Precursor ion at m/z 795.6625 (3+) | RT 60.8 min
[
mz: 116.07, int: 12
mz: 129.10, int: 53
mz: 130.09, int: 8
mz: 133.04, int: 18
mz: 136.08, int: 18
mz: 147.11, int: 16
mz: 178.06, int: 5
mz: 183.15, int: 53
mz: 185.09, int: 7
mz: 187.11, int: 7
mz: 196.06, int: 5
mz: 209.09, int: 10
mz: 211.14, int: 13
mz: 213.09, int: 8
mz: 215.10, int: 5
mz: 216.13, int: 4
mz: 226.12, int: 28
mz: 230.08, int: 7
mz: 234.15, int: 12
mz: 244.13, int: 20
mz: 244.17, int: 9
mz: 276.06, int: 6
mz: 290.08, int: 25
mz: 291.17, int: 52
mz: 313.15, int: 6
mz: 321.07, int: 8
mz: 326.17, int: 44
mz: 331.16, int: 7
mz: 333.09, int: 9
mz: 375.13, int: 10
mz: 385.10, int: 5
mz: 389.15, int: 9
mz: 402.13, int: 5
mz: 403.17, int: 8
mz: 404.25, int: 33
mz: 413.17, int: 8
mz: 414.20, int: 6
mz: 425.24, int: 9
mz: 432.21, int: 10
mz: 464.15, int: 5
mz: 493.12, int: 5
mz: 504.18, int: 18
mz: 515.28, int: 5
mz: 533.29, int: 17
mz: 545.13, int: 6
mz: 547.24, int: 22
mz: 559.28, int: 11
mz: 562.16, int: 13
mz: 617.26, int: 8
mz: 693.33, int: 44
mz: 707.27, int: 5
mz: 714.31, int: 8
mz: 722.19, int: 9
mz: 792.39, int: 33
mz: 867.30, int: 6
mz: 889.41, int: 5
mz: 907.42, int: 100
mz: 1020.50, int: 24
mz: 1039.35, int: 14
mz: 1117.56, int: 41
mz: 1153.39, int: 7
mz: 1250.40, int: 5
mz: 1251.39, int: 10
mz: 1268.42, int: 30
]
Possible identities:
  DKSTDC[Carbamidomethyl]C[Carbamidomethyl]GDNDPIDVC[Carbamidomethyl]EIGSK (firm, 99%)
Theoretical neutral mass: 2383.9566 Da; Mass error: +3.8 ppm; Explained intensity: 89%; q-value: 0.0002; From protein: Inorganic pyrophosphatase 2, mitochondrial (Ppa2, Q91VM9); Precursor neutral mass: 2383.966 Da; Stretches of unproven order: D1-K2, G8-D9
Annotation:
129.10 → y1-18
130.09 → y1-17
133.04 → imm. C(cam)
147.11 → y1
183.15 → int. PI-28
185.09 → int. DP-28
187.11 → int. DV-28
211.14 → int. PI
213.09 → int. DP
215.10 → int. DV
216.13 → a2
226.12 → b2-18
230.08 → int. DN
234.15 → y2
244.13 → b2
276.06 → int. DC[Carbamidomethyl]
290.08 → int. C[Carbamidomethyl]E
291.17 → y3
313.15 → b3-18
321.07 → int. C[Carbamidomethyl]C[Carbamidomethyl]
326.17 → int. DPI
331.16 → b3
333.09 → int. C[Carbamidomethyl]GD
375.13 → int. DVC[Carbamidomethyl]
389.15 → int. VC[Carbamidomethyl]E
402.13 → int. GDND
403.17 → int. C[Carbamidomethyl]EI
404.25 → y4
414.20 → b4-18
425.24 → int. PIDV
432.21 → b4
464.15 → int. STDC[Carbamidomethyl]
493.12 → int. DC[Carbamidomethyl]C[Carbamidomethyl]G
504.18 → int. DVC[Carbamidomethyl]E
515.28 → y5-18
533.29 → y5
547.24 → b5
559.28 → y10^2
693.33 → y6
707.27 → b6
714.31 → int. PIDVC[Carbamidomethyl]E
792.39 → y7
867.30 → b7
889.41 → y8-18
907.42 → y8
1020.50 → y9
1039.35 → b9
1117.56 → y10
1153.39 → b10
1250.40 → b11-18
1251.39 → b11-17
1268.42 → b11

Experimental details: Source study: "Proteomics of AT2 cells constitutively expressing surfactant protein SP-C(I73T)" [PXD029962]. Species: Mus musculus. Sample conditions: strain: C57BL/6J; material: isolated lung alveolar type 2 cells; genotype: Sftpc I73T knock-in (I73T/CreERT). Enzyme used for proteolysis: trypsin. The mass spectrometer used was Q Exactive HF, with HCD as the fragmentation method.